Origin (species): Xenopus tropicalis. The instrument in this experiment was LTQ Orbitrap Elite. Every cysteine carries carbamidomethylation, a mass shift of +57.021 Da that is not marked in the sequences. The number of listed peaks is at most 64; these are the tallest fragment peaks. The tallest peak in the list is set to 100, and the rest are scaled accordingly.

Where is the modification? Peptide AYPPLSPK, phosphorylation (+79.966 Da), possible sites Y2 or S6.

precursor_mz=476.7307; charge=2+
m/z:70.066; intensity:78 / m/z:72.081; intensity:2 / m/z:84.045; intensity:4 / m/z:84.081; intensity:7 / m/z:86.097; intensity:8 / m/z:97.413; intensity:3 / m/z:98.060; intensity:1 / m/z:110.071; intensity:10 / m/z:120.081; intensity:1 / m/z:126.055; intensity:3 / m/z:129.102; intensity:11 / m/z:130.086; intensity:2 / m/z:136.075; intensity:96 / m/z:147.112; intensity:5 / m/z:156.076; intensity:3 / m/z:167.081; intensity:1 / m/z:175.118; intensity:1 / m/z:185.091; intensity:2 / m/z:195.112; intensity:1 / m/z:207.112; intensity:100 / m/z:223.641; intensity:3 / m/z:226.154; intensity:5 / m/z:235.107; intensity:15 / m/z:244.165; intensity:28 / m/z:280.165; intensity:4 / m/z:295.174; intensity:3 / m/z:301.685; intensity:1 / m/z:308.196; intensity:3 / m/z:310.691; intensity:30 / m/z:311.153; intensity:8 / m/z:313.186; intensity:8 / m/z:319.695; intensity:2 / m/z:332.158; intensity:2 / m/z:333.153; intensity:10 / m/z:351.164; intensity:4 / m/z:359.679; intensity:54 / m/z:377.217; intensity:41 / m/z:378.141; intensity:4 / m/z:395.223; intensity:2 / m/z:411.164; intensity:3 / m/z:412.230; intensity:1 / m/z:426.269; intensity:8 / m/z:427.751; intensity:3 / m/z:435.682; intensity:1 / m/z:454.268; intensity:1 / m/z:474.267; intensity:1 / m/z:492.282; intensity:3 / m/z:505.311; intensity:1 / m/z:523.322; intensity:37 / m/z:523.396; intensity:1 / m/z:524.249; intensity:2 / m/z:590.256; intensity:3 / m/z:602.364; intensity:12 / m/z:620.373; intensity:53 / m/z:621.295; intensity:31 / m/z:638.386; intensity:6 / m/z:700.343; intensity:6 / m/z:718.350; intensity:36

S6, not Y2, is consistent with y6++ at 359.679, y5 at 621.295 and y6 at 718.350. The peptide is AYPPLS[+79.9663]PK, with the modification on S6.

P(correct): 0.99
Interpreted peaks: a2 (207.112); Imm-Y (136.075); Imm-P (70.066); y6++ (359.679); y6-H3PO4 (620.373); y5-H3PO4 (523.322); y6 (718.350); y5 (621.295); y6-H3PO4++ (310.691); y2 (244.165); b2 (235.107); y1-H2O (129.102); Imm-L/I (86.097); y3-H3PO4 (313.186); y5++ (311.153); y4-H3PO4 (426.269); Imm-K-NH3 (84.081); y6-H2O (700.343); y1 (147.112); y2-H2O (226.154); y6-NH3++ (351.164); int PLS[+79.9663] (378.141); y3 (411.164); int PPL (308.196); y4 (524.249); y1-NH3 (130.086); b3 (332.158); int PP (195.112)